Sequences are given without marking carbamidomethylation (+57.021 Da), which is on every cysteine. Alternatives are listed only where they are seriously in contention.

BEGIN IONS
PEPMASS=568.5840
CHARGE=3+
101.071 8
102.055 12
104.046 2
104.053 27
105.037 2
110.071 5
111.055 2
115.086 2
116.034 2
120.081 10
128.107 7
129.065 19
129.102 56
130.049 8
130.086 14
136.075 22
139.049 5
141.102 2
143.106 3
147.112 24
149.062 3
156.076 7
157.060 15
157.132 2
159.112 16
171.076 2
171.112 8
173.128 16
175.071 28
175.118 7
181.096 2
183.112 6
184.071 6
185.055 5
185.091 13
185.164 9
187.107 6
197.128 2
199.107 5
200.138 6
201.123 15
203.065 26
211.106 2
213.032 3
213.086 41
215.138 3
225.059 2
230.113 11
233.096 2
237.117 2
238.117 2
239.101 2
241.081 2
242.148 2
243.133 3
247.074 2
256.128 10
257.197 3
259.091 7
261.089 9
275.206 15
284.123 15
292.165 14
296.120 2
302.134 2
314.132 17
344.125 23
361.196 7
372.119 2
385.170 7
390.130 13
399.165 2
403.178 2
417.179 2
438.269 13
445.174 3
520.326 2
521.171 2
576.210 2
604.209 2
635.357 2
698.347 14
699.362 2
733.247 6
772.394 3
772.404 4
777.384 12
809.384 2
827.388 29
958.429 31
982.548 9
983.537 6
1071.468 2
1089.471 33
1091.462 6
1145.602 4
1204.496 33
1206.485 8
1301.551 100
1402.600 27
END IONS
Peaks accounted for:
1301.551  y10
129.102  y1-H2O
213.086  int PD
1204.496  y9
1089.471  y8
958.429  y7
827.388  y6
175.071  a2
104.053  imm(M)
1402.600  y11
203.065  b2
147.112  y1
344.125  int PDM
136.075  imm(Y)
314.132  int TPD
159.112  int SV-CO
173.128  int VT-CO
201.123  int VT
284.123  b3-H2O
275.206  y2
292.165  int YK
130.086  y1-NH3
698.347  y5
438.269  y3
390.130  int MEE
185.091  int PD-CO
102.055  imm(E)
261.089  int ME
171.112  int TP-CO
259.091  int EE
385.170  b4-H2O
183.112  int VT-H2O
733.247  int PDMMEE
187.107  int SV
185.055  b2-H2O
199.107  int TP
445.174  int TPDM
257.197  y2-H2O
302.134  b3
809.384  y6-H2O
247.074  int DM
296.120  int TPD-H2O
403.178  b4
604.209  int PDMME
372.119  int MEE-H2O
1071.468  y8-H2O
233.096  int ME-CO
521.171  int MMEE
181.096  int TP-H2O
241.081  int EE-H2O
Best match: N[Deamidated]SVTPDMMEEMYKK
Est. probability: 0.98
Modifications: deamidation on N1; Formula: C71H114N16O26S3; Theoretical neutral mass: 1702.7252 Da; Precursor mass error: +2.9 ppm; Bond coverage: 11 of 13; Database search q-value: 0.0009; From protein: Large ribosomal subunit protein uL18 (RPL5, P46777); Precursor neutral mass: 1702.730 Da; Order taken from the database: N1-S2, E10-M11

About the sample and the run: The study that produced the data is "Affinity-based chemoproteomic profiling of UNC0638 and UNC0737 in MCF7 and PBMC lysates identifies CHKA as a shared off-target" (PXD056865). The specimen is from Homo sapiens. Conditions of this sample: strain: peripheral blood mononuclear cells; material: whole cell lysate; extract: affinity pull-down on immobilised UNC0965 (biotinylated UNC0638). The enzyme used for digestion was trypsin. Mass spectrometer used: Q Exactive. Where isotope peaks gave a fragment's charge, it was converted to its singly charged m/z.